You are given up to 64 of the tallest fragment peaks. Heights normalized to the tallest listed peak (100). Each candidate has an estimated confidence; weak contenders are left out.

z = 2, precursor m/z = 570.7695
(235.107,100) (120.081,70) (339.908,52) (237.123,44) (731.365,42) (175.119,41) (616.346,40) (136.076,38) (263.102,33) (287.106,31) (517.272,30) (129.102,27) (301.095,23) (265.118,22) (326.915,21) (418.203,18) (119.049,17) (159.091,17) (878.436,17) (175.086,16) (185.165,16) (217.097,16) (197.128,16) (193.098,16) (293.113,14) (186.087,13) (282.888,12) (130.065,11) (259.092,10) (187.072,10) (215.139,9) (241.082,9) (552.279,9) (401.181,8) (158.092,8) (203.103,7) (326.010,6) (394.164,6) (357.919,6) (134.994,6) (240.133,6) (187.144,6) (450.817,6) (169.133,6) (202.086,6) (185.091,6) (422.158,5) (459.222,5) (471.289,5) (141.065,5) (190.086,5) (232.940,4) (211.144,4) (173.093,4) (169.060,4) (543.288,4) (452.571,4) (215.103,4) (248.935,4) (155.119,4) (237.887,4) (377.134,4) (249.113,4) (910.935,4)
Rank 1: DFFDVVNER, very strong
Formula: C51H73N13O17 | Calculated monoisotopic mass: 1139.5247 Da | Error: -0.3 ppm | Explained intensity: 40% | Protein match: Putative NAD(P)H nitroreductase yodC (BG04_3605, A0A0B6AE56) | Protein positions: 4-12 | Organism: Priestia megaterium
Peak labels: 175.119 = y(1) | 418.203 = y(3) | 517.272 = y(4) | 616.346 = y(5) | 731.365 = y(6) | 878.436 = y(7) | 263.102 = b(2) | 158.092 = y(1)-NH3 | 401.181 = y(3)-NH3 | 235.107 = a(2) | 120.081 = Imm-F

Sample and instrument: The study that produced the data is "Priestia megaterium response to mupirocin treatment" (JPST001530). Sample species: Priestia megaterium NBRC 15308 = ATCC 14581. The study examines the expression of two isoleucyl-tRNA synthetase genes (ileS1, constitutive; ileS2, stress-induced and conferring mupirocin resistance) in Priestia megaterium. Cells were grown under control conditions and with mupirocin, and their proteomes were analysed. Conditions of this sample: strain: NBRC 15308 (ATCC 14581). Proteolysis was carried out with trypsin. Spectrometer: Q Exactive.